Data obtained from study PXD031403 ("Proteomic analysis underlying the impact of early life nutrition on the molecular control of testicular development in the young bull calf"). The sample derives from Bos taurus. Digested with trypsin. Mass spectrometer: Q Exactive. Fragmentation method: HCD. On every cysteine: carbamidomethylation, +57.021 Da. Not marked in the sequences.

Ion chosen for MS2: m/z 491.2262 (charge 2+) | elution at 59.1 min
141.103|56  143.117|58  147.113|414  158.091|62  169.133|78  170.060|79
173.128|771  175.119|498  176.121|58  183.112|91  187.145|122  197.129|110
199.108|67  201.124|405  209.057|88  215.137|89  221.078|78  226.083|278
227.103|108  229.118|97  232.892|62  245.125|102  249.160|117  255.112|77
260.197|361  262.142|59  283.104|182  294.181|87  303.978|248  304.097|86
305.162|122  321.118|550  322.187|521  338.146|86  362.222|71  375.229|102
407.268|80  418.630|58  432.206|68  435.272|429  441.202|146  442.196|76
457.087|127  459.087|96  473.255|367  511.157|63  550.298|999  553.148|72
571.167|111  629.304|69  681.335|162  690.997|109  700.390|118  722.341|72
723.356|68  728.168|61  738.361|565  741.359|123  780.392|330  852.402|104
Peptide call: ENGMDIFR, 99%
Theoretical neutral mass: 980.4386 Da
Mass error: -0.7 ppm
Explained intensity: 37%
Cleavages seen: 7 of 7
Protein's organism: Bos taurus
Measured neutral mass: 980.438 Da
Assigned peaks: 550.298 y4, 738.361 y6, 322.187 y2, 175.119 y1, 435.272 y3, 226.083 b2-H2O, 283.104 b3-H2O, 681.335 y5, 305.162 y2-NH3, 852.402 y7, 304.097 internal GMD, 158.091 y1-NH3, 176.121 y1 13C